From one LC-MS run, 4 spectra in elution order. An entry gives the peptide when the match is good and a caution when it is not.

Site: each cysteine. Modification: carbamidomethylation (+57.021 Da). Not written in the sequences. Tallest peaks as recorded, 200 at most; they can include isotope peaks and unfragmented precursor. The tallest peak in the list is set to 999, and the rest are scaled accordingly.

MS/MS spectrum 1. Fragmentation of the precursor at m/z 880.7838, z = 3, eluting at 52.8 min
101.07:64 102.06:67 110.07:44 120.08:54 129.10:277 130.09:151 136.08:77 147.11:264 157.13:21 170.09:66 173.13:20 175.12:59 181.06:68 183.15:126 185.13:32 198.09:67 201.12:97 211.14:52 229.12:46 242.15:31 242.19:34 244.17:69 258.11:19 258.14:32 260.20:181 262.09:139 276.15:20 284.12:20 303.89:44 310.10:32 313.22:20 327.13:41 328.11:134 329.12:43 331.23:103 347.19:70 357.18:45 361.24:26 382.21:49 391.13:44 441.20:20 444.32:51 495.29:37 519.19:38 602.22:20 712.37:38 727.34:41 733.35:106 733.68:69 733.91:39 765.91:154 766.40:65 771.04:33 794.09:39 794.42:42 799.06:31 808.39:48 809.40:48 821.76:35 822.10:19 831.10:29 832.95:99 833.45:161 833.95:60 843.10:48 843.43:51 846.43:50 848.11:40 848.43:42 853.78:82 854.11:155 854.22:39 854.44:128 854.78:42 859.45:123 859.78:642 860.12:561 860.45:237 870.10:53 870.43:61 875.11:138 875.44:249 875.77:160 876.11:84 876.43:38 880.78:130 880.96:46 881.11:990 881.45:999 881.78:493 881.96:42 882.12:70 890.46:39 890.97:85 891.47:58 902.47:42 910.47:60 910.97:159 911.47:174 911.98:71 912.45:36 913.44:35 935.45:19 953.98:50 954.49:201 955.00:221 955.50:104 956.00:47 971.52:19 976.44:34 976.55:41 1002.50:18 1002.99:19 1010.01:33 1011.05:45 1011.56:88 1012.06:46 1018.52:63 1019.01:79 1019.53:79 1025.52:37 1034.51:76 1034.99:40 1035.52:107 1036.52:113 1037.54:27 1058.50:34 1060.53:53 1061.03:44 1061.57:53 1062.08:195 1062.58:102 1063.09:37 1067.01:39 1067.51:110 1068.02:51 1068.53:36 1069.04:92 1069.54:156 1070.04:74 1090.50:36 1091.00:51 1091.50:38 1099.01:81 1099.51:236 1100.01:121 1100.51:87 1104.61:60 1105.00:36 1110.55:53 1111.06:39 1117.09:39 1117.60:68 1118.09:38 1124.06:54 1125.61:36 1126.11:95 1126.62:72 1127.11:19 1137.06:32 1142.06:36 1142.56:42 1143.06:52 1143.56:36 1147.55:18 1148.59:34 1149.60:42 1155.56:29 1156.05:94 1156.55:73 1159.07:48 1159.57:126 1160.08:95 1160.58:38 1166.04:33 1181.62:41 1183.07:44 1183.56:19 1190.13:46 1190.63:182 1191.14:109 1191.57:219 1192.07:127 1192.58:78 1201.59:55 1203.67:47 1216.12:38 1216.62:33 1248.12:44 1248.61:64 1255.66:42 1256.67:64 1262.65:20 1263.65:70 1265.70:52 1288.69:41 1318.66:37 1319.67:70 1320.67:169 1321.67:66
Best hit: NM[Oxidation]EQTIKDLQHRLDEAEQ[Deamidated]IALK, probability 75%; or NM[Oxidation]EQTIKDLQ[Deamidated]HRLDEAEQIALK, probability 15%
Too few site-determining ions to place the modification firmly.
Peak labels, taking the likeliest candidate: immonium Q = 101.07 | immonium E = 102.06 | immonium H = 110.07 | y1-H2O+ = 129.10 | y1-NH3+ = 130.09 | y1+ = 147.11 | b2-CH4SO+ = 198.09 | y2-H2O+ = 242.19 | y2+ = 260.20 | b2+ = 262.09 | y3-H2O+ = 313.22 | b3-CH4SO+ = 327.13 | y3+ = 331.23 | b3+ = 391.13 | y4+ = 444.32 | b4+ = 519.19 | b5-H2O+ = 602.22 | y12++ = 712.37 | y14++ = 832.95 | y14++ iso1 = 833.45 | y14++ iso2 = 833.95 | precursor-CH4SO+++ = 859.45 | precursor-NH3+++ = 875.11 | precursor-NH3+++ iso1 = 875.44 | precursor-NH3+++ iso2 = 875.77 | precursor-NH3+++ iso3 = 876.11 | precursor+++ = 880.78 | y15++ = 890.46 | y8+ = 902.47 | b8+ = 976.44 | y17++ = 1011.05 | y17++ iso1 = 1011.56 | y17++ iso2 = 1012.06 | y18++ = 1061.57 | b18-NH3++ = 1090.50 | b18-NH3++ iso1 = 1091.00 | b18-NH3++ iso2 = 1091.50 | b18++ = 1099.01 | y19-NH3++ = 1117.09 | y19-NH3++ iso1 = 1117.60 | y19-NH3++ iso2 = 1118.09 | y19++ = 1125.61 | y19++ iso1 = 1126.11 | y19++ iso2 = 1126.62 | y19++ iso3 = 1127.11 | b19++ = 1155.56 | y20-NH3++ = 1181.62 | y20++ = 1190.13 | y21++ = 1263.65 | precursor++ = 1320.67

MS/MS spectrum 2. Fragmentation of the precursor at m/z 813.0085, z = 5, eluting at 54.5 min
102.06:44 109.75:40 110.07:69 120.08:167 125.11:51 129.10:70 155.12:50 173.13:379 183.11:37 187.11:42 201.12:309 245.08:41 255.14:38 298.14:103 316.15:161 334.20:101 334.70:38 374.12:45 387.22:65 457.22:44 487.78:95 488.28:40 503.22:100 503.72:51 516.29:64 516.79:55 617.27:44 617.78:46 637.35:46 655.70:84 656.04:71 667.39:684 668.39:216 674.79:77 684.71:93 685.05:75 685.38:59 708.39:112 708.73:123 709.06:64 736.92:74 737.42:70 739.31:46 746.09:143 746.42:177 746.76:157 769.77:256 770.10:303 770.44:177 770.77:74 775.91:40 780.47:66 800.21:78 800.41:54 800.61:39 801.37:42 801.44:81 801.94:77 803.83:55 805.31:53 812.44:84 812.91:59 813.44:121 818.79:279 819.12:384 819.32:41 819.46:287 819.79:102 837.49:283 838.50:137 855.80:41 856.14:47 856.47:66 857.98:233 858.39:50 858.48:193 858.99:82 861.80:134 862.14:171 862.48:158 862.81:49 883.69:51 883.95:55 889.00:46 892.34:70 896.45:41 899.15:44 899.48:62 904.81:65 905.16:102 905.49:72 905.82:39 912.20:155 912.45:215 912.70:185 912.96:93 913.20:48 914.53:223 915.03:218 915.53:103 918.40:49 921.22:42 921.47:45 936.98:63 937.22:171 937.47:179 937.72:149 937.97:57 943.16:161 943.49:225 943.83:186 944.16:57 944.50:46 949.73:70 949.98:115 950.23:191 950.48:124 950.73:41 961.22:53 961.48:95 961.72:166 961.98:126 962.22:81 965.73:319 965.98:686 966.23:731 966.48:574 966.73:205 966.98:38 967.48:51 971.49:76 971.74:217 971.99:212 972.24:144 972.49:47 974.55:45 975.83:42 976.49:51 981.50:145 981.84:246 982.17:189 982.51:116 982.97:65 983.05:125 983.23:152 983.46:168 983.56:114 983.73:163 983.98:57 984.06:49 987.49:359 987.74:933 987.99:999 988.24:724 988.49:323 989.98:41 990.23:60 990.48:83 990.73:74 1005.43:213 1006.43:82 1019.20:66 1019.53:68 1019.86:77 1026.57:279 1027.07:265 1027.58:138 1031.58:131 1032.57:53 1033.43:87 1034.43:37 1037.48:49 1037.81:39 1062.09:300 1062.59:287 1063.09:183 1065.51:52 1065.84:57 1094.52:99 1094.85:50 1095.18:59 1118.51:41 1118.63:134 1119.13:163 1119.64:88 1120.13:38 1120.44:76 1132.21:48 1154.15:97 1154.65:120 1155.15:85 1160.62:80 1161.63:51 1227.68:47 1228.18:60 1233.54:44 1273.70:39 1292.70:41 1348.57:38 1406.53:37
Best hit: LSDVDRDGM[Oxidation]LDDEEFALASHLIEAKLEGHGLPANLPR isolated at M+1, probability 99%
Peak labels: immonium E = 102.06 | immonium H = 110.07 | immonium F = 120.08 | a2+ = 173.13 | b2-H2O+ = 183.11 | b2+ = 201.12 | internal-DE = 245.08 | y2-NH3+ = 255.14 | b3-H2O+ = 298.14 | b3+ = 316.15 | y6++ = 334.20 | y6++ iso1 = 334.70 | internal-DEE = 374.12 | y9++ = 487.78 | y9++ iso1 = 488.28 | b9++ = 503.22 | b9++ iso1 = 503.72 | y10++ = 516.29 | y10++ iso1 = 516.79 | b11++ = 617.27 | b11++ iso1 = 617.78 | y12++ = 637.35 | y18+++ = 655.70 | y18+++ iso1 = 656.04 | y6+ = 667.39 | y6+ iso1 = 668.39 | b12++ = 674.79 | y19+++ = 684.71 | y19+++ iso1 = 685.05 | y19+++ iso2 = 685.38 | y20+++ = 708.39 | y20+++ iso1 = 708.73 | y20+++ iso2 = 709.06 | y14++ = 736.92 | y14++ iso1 = 737.42 | b13++ = 739.31 | y21+++ = 746.09 | y21+++ iso1 = 746.42 | y21+++ iso2 = 746.76 | y22+++ = 769.77 | y22+++ iso1 = 770.10 | y22+++ iso2 = 770.44 | y22+++ iso3 = 770.77 | y7+ = 780.47 | b7+ = 801.37 | y15++ = 801.44 | y15++ iso1 = 801.94 | b14++ = 803.83 | y23+++ = 818.79 | y23+++ iso1 = 819.12 | y23+++ iso2 = 819.46 | y23+++ iso3 = 819.79 | y8+ = 837.49 | y8+ iso1 = 838.50 | y16++ = 857.98 | b8+ = 858.39 | y16++ iso1 = 858.48 | y16++ iso2 = 858.99 | y24+++ = 861.80 | y24+++ iso1 = 862.14 | y24+++ iso2 = 862.48 | y24+++ iso3 = 862.81 | y25+++ = 904.81 | y25+++ iso1 = 905.16 | y25+++ iso2 = 905.49 | y25+++ iso3 = 905.82 | y17++ = 914.53 | y17++ iso1 = 915.03 | y17++ iso2 = 915.53 | y26+++ = 943.16 | y26+++ iso1 = 943.49 | y26+++ iso2 = 943.83 | y26+++ iso3 = 944.16 | y9+ = 974.55 | y27+++ = 981.50 | y27+++ iso1 = 981.84 | y27+++ iso2 = 982.17 | y27+++ iso3 = 982.51 | y18++ = 983.05 | y18++ iso1 = 983.56 | y18++ iso2 = 984.06 | b9+ = 1005.43 | b9+ iso1 = 1006.43 | y28+++ = 1019.20 | y28+++ iso1 = 1019.53 | y28+++ iso2 = 1019.86 | y19++ = 1026.57 | y19++ iso1 = 1027.07 | y19++ iso2 = 1027.58 | y10+ = 1031.58 | y10+ iso1 = 1032.57 | y20++ = 1062.09 | y20++ iso1 = 1062.59 | y20++ iso2 = 1063.09 | b10+ = 1118.51 | y21++ = 1118.63 | y21++ iso1 = 1119.13 | y21++ iso2 = 1119.64 | y21++ iso3 = 1120.13 | y22++ = 1154.15 | y22++ iso1 = 1154.65 | y22++ iso2 = 1155.15 | y11+ = 1160.62 | y11+ iso1 = 1161.63 | y23++ = 1227.68 | y23++ iso1 = 1228.18 | b11+ = 1233.54 | y12+ = 1273.70 | b12+ = 1348.57

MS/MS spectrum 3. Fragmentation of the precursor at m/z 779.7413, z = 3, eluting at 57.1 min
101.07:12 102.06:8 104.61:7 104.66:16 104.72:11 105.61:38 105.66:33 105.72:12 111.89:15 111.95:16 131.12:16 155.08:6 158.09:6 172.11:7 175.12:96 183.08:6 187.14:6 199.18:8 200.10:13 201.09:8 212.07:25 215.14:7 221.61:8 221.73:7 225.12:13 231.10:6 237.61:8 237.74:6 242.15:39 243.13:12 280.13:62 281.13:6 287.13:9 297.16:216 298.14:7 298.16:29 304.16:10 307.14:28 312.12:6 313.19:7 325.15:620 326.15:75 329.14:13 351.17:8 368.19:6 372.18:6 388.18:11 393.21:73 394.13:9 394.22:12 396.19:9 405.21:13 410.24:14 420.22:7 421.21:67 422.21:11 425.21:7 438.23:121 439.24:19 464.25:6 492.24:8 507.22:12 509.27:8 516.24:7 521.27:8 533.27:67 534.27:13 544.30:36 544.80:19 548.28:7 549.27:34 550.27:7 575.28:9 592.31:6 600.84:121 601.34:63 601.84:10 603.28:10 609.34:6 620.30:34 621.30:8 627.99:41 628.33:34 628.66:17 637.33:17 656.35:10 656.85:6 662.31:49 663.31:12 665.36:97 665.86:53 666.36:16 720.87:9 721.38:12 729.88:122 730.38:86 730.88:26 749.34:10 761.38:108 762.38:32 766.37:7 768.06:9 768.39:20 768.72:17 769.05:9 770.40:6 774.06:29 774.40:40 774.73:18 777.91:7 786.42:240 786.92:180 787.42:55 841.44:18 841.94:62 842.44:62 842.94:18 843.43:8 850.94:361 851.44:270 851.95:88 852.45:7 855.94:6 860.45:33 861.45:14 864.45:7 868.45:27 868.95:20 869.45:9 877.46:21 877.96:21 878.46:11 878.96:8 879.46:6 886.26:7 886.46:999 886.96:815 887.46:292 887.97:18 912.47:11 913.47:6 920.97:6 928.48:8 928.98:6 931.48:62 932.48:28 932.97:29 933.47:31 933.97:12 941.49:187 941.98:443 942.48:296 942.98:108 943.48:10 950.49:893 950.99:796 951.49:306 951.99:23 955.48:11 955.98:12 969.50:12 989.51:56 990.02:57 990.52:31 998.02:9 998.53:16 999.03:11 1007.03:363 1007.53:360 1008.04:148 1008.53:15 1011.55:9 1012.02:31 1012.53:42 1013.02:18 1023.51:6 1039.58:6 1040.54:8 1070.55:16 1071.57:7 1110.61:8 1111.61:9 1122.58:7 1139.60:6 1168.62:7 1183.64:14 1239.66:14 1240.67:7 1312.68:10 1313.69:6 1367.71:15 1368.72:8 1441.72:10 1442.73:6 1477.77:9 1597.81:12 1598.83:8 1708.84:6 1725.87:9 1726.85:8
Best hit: N[Ammonia-loss]NLLQAELEELRAVVEQTER, probability 35%; or NN[Ammonia-loss]LLQAELEELRAVVEQTER, probability 35%
Too few site-determining ions to place the modification firmly.
Peak labels, taking the likeliest candidate: immonium Q = 101.07 | immonium E = 102.06 | y1-NH3+ = 158.09 | internal-QA-CO = 172.11 | y1+ = 175.12 | internal-AE-H2O = 183.08 | internal-QA = 200.10 | internal-AE = 201.09 | b2+ = 212.07 | internal-EL-CO = 215.14 | internal-EL-H2O = 225.12 | internal-TE = 231.10 | internal-LQ = 242.15 | internal-EL = 243.13 | y2-NH3+ = 287.13 | a3+ = 297.16 | a3+ iso1 = 298.16 | y2+ = 304.16 | b3-H2O+ = 307.14 | internal-LQA = 313.19 | b3+ = 325.15 | b3+ iso1 = 326.15 | internal-QAE = 329.14 | internal-ELE = 372.18 | y3-NH3+ = 388.18 | y3+ = 405.21 | a4+ = 410.24 | b4-H2O+ = 420.22 | b4-NH3+ = 421.21 | b4-NH3+ iso1 = 422.21 | b4+ = 438.23 | b4+ iso1 = 439.24 | y4-NH3+ = 516.24 | y4+ = 533.27 | y4+ iso1 = 534.27 | y9++ = 544.30 | y9++ iso1 = 544.80 | b5-H2O+ = 548.28 | b5-NH3+ = 549.27 | b5-NH3+ iso1 = 550.27 | y10++ = 600.84 | y10++ iso1 = 601.34 | y10++ iso2 = 601.84 | a6+ = 609.34 | b6-NH3+ = 620.30 | b6-NH3+ iso1 = 621.30 | b6+ = 637.33 | y11-H2O++ = 656.35 | y11-H2O++ iso1 = 656.85 | y5+ = 662.31 | y5+ iso1 = 663.31 | y11++ = 665.36 | y11++ iso1 = 665.86 | y11++ iso2 = 666.36 | y12-H2O++ = 720.87 | y12-H2O++ iso1 = 721.38 | y12++ = 729.88 | y12++ iso1 = 730.38 | y12++ iso2 = 730.88 | b7-NH3+ = 749.34 | y6+ = 761.38 | y6+ iso1 = 762.38 | b7+ = 766.37 | precursor-NH3+++ = 774.06 | precursor-NH3+++ iso1 = 774.40 | precursor-NH3+++ iso2 = 774.73 | y13-NH3++ = 777.91 | y13++ = 786.42 | y13++ iso1 = 786.92 | y13++ iso2 = 787.42 | y14-H2O++ = 841.94 | y14-H2O++ iso1 = 842.44 | y14-H2O++ iso2 = 842.94 | y14++ = 850.94 | y14++ iso1 = 851.44 | y14++ iso2 = 851.95 | y14++ iso3 = 852.45 | y7+ = 860.45 | y7+ iso1 = 861.45 | y15-H2O++ = 877.46 | y15-H2O++ iso1 = 877.96 | y15-H2O++ iso2 = 878.46 | y15-H2O++ iso3 = 878.96 | y15++ = 886.46 | y15++ iso1 = 886.96 | y15++ iso2 = 887.46 | y15++ iso3 = 887.97 | y8+ = 931.48 | y8+ iso1 = 932.48 | y16-H2O++ = 941.49 | y16-NH3++ = 941.98 | y16-NH3++ iso1 = 942.48 | y16-NH3++ iso2 = 942.98 | y16-NH3++ iso3 = 943.48 | y16++ = 950.49 | y16++ iso1 = 950.99 | y16++ iso2 = 951.49 | y16++ iso3 = 951.99 | y17-H2O++ = 998.02 | y17-NH3++ = 998.53 | y17-NH3++ iso1 = 999.03 | y17++ = 1007.03 | y17++ iso1 = 1007.53 | y17++ iso2 = 1008.04 | y17++ iso3 = 1008.53 | y9-NH3+ = 1070.55 | y9-NH3+ iso1 = 1071.57 | y10-NH3+ = 1183.64 | y11-NH3+ = 1312.68 | y11-NH3+ iso1 = 1313.69 | y12-NH3+ = 1441.72 | y12-NH3+ iso1 = 1442.73 | b13+ = 1477.77

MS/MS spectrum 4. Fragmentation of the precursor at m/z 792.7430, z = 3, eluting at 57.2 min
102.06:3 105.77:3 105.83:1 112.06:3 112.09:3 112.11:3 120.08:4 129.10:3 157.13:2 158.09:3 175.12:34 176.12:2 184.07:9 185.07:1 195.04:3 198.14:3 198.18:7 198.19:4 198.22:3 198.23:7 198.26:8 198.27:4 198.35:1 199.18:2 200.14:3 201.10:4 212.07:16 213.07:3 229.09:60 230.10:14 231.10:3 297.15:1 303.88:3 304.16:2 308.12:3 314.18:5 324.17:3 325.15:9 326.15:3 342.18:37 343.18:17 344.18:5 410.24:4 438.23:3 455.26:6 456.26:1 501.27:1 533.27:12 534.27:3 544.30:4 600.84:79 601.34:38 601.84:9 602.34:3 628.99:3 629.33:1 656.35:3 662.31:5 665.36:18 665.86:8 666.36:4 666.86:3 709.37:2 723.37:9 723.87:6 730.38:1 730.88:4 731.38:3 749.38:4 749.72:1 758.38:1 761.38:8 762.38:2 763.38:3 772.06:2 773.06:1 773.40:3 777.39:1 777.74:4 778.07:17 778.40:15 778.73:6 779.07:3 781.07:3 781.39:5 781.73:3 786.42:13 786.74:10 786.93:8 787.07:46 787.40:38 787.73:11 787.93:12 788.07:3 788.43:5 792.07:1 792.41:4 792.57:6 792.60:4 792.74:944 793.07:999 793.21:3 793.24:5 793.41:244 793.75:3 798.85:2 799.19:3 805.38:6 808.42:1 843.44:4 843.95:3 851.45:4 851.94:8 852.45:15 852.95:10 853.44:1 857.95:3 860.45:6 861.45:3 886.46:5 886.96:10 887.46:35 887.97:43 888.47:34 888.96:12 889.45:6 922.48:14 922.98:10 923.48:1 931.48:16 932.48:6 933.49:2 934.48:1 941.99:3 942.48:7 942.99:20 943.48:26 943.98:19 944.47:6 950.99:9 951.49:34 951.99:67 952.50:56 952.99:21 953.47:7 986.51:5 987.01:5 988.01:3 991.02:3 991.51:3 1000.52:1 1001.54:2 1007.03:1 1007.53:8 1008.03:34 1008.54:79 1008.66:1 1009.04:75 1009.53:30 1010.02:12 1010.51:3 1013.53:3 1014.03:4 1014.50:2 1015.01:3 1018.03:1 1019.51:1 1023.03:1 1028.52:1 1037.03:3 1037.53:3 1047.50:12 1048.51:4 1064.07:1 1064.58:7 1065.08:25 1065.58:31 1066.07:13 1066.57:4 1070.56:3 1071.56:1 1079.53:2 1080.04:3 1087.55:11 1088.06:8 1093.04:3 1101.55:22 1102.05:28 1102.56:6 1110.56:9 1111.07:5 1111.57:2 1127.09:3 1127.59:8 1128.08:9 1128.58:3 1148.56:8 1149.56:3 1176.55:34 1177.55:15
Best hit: NNLLQAELEELRAVVEQTER + a sodium ion in place of a proton (+21.982 Da) (site open), probability 90%
Peak labels: immonium E = 102.06 | immonium R-NH3 = 112.09 | y1-NH3+ = 158.09 | y1+ = 175.12 | y1+ iso1 = 176.12 | a2+ = 201.10 | b2-NH3+ = 212.07 | b2-NH3+ iso1 = 213.07 | b2+ = 229.09 | b2+ iso1 = 230.10 | internal-TE = 231.10 | y2+ = 304.16 | a3+ = 314.18 | b3-H2O+ = 324.17 | b3-NH3+ = 325.15 | b3-NH3+ iso1 = 326.15 | b3+ = 342.18 | b3+ iso1 = 343.18 | b3+ iso2 = 344.18 | b4-NH3+ = 438.23 | b4+ = 455.26 | b4+ iso1 = 456.26 | y4+ = 533.27 | y4+ iso1 = 534.27 | y9++ = 544.30 | y10++ = 600.84 | y10++ iso1 = 601.34 | y10++ iso2 = 601.84 | y10++ iso3 = 602.34 | y11-H2O++ = 656.35 | y5+ = 662.31 | y11++ = 665.36 | y11++ iso1 = 665.86 | y11++ iso2 = 666.36 | y11++ iso3 = 666.86 | b12++ = 723.37 | b12++ iso1 = 723.87 | y6+ = 761.38 | y6+ iso1 = 762.38 | a7+ = 777.39 | y13++ = 786.42 | precursor-H2O+++ = 786.74 | precursor-NH3+++ = 787.07 | precursor-NH3+++ iso1 = 787.40 | precursor-NH3+++ iso2 = 787.73 | precursor-NH3+++ iso3 = 788.07 | precursor+++ = 792.74 | precursor+++ iso1 = 793.07 | precursor+++ iso2 = 793.41 | precursor+++ iso3 = 793.75 | b7+ = 805.38 | b14++ = 808.42 | b15++ = 857.95 | y7+ = 860.45 | y7+ iso1 = 861.45 | b16++ = 922.48 | b16++ iso1 = 922.98 | b16++ iso2 = 923.48 | y8+ = 931.48 | y8+ iso1 = 932.48 | y8+ iso2 = 933.49 | b17++ = 986.51 | b17++ iso1 = 987.01 | y17++ = 1018.03 | a9+ = 1019.51 | b18-NH3++ = 1028.52 | b18++ = 1037.03 | b18++ iso1 = 1037.53 | b9+ = 1047.50 | b9+ iso1 = 1048.51 | y9-NH3+ = 1070.56 | y9-NH3+ iso1 = 1071.56 | b19-NH3++ = 1093.04 | b19++ = 1101.55 | b19++ iso1 = 1102.05 | b19++ iso2 = 1102.56 | a10+ = 1148.56 | a10+ iso1 = 1149.56 | b10+ = 1176.55 | b10+ iso1 = 1177.55

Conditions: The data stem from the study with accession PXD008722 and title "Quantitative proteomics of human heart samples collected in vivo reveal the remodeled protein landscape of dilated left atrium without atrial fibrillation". Sample: Homo sapiens. Recorded for this sample: material: right atrium biopsy; clinical group: mitral valve regurgitation; fraction: 8. Proteolysis: trypsin. The spectra come from Q Exactive, and fragmentation was by HCD.